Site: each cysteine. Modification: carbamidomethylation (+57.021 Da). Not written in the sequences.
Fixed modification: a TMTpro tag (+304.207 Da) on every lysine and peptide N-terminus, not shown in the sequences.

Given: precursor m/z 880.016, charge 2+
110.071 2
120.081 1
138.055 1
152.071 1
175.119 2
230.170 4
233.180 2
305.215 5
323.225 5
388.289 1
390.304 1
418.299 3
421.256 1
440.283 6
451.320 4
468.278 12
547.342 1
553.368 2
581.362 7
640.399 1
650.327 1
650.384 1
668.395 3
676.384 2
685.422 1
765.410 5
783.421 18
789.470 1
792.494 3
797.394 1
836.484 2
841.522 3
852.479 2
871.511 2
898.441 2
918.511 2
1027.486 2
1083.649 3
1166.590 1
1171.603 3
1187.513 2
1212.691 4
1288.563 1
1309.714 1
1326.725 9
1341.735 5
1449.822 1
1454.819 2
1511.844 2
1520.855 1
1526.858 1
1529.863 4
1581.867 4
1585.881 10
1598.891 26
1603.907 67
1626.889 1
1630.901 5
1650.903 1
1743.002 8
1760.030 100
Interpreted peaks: y1 at 451.320 | y4 at 841.522 | y6 at 1083.649 | y7 at 1212.691 | y8 at 1341.735 | b1 at 418.299 | b2 at 547.342 | b3 at 676.384 | b4 at 789.470 | b5 at 918.511 | a1 at 390.304 | precursor-NH3(2+) at 871.511 | imm F at 120.081 | whole tag at 305.215
Likeliest peptide: LEEIESFRK (highly likely)
Elemental formula: C67[13C]14H133N15[15N]4O23
Theoretical neutral mass: 1758.0173 Da
Precursor neutral mass: 1758.017 Da
Order not shown by the fragments: S6-R8

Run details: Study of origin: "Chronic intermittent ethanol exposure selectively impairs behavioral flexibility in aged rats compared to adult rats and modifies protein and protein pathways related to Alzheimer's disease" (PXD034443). The sample under study is from Rattus norvegicus. Sample details: material: hippocampus; time: young adult (8 weeks old at start); tmt mix: ethanol gavage and water gavage rats; fraction: 3. Digestion of the proteins employed trypsin. Acquisition instrument: Q Exactive HF.